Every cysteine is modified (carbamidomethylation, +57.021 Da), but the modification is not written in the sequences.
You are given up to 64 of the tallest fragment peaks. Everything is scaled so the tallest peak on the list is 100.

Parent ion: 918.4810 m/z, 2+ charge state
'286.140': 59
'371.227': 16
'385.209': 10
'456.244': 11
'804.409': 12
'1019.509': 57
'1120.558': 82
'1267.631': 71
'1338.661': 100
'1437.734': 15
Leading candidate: LGDLVAFTGSASTAEQLR
Certainty: 90%
Monoisotopic mass: 1834.9425 Da; Precursor mass error: +2.7 ppm; Share of listed intensity explained: 91%; Bonds covered: 6 of 17; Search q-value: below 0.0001; Measured neutral mass: 1834.947 Da
Assignments: 286.140 = b3; 385.209 = int GDLV; 1019.509 = y10; 1120.558 = y11; 1267.631 = y12; 1338.661 = y13; 1437.734 = y14

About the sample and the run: The specimen is from Microbacterium sp. Experimental condition: strain: Viu2A. The digesting enzyme was trypsin. Acquired on Q Exactive HF.